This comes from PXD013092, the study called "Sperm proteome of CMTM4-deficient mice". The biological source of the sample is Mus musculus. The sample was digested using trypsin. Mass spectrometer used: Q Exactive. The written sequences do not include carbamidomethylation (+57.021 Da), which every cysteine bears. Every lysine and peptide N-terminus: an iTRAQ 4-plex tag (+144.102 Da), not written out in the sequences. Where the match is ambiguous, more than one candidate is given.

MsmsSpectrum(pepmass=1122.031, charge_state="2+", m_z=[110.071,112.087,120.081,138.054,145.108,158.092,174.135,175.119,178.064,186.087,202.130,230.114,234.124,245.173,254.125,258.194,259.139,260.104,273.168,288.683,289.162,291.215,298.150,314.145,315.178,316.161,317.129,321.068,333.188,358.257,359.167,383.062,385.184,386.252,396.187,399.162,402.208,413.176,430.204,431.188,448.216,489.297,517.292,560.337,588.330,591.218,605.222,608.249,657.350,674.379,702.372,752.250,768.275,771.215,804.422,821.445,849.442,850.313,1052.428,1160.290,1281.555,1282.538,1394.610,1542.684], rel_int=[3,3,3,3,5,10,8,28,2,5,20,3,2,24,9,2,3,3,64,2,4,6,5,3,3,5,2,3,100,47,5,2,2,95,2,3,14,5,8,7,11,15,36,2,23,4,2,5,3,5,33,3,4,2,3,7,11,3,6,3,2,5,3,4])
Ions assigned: y3 (333.188) | b3 (386.252) | b2 (273.168) | a3 (358.257) | b4 (517.292) | b6 (702.372) | y1 (175.119) | a2 (245.173) | b5 (588.330) | b1 (202.130) | a4 (489.297) | y4 (448.216) | b7 (849.442) | y1-NH3 (158.092) | y4-H2O (430.204) | a1 (174.135) | y4-NH3 (431.188) | a7 (821.445) | y9 (1052.428) | int. AN (186.087) | y5 (608.249) | a6 (674.379) | cleaved tag (145.108) | y3-NH3 (316.161) | y6 (768.275) | y5-NH3 (591.218) | imm R-NH3 (112.087) | y2-NH3 (259.139) | y12 (1394.610) | int. CC (321.068) | int. TQ (230.114) | y3-H2O (315.178) | imm F (120.081) | int. QGQ (314.145) | y7-NH3 (850.313) | int. VC (260.104) | int. MAN (317.129) | a5 (560.337)
Proposed peptide: GALMANFLTQGQVCCN(+0.98)GTR - confident, 99%
Modified residues: deamidation on N16; Chemical formula: C89[13C]3H151N28[15N]O30S3; Calculated mass: 2242.0415 Da; Matched intensity: 86%; Backbone bonds with an ion: 13 of 18; From protein: 4-trimethylaminobutyraldehyde dehydrogenase (Aldh9a1, Q9JLJ2); Stretches of unproven order: L8-Q10, G11-V13, G17-T18